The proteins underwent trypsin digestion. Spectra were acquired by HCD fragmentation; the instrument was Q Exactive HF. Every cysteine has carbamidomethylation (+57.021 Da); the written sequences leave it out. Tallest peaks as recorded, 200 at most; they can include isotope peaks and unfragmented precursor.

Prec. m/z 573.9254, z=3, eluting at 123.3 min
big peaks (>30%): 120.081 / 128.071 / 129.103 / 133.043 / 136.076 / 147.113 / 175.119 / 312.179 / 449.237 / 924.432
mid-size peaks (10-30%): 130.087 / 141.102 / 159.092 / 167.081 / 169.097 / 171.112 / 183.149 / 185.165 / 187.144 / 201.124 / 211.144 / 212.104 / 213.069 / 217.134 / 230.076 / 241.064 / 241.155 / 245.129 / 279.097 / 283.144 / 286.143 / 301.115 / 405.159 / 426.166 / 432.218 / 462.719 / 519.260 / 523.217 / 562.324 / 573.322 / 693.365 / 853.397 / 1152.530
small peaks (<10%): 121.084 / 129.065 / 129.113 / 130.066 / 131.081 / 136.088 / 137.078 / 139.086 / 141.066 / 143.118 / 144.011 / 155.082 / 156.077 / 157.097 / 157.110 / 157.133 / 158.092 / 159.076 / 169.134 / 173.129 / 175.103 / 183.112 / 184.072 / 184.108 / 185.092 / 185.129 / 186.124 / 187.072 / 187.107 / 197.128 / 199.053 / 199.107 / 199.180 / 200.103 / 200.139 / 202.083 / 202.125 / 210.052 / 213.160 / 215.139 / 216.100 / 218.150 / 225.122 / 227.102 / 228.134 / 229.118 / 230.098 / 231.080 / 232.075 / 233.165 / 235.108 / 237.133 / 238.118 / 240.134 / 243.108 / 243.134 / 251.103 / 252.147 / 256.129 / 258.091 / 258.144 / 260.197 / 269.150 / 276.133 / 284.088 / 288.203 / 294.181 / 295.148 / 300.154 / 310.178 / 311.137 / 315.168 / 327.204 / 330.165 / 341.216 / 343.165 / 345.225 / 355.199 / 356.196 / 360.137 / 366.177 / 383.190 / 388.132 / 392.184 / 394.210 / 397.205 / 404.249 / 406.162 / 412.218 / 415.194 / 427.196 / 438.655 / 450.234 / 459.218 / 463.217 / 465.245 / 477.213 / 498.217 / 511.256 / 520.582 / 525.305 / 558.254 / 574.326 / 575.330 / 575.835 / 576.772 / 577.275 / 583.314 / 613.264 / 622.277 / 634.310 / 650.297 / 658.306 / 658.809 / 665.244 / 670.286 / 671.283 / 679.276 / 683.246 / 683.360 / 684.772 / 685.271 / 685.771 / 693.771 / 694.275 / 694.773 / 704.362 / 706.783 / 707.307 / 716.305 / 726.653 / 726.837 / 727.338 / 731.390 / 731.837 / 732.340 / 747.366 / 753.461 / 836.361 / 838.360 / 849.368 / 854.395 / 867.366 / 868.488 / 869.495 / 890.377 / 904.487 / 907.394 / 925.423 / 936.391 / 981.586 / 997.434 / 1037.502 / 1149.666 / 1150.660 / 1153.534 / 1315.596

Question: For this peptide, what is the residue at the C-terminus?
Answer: R (arginine).

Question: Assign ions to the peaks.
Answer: 120.081: Imm-F, 121.084: Imm-F M+1, 129.113: Imm-R, 133.043: a(1), 136.076: Imm-Y, 137.078: Imm-Y M+1, 157.110: y(1)-H2O, 157.133: internal-IA-CO, 158.092: y(1)-NH3, 175.119: y(1), 185.129: internal-IA, 201.124: internal-DI-CO, 202.125: internal-DI-CO M+1, 217.134: internal-PF-CO, 225.122: y(3)++, 229.118: internal-DI, 230.098: a(2), 232.075: internal-AC, 245.129: internal-PF, 251.103: internal-YD-CO, 258.091: b(2), 279.097: internal-YD, 283.144: internal-FY-CO, 295.148: y(2)-NH3, 300.154: internal-DIA, 311.137: internal-FY, 312.179: y(2), 392.184: internal-YDI, 405.159: b(3), 406.162: b(3) M+1, 426.166: internal-FYD, 427.196: y(6)++, 432.218: y(3)-NH3, 449.237: y(3), 462.719: y(7)++, 463.217: internal-YDIA, 519.260: y(8)++, 520.582: y(12)+++, 523.217: internal-PFYD, 562.324: y(4), 576.772: y(9)++, 577.275: y(9)++ M+1, 658.306: y(10)++, 658.809: y(10)++ M+1, 665.244: b(5)-H2O, 683.246: b(5), 693.365: y(5), 731.837: y(11)++, 732.340: y(11)++ M+1, 836.361: y(6)-NH3, 849.368: b(7)-H2O, 853.397: y(6), 854.395: y(6) M+1, 867.366: b(7), 907.394: y(7)-NH3, 924.432: y(7), 1037.502: y(8), 1152.530: y(9), 1153.534: y(9) M+1, 1315.596: y(10)

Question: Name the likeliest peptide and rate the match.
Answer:
#1 CPFYDIACMLHHR - 99%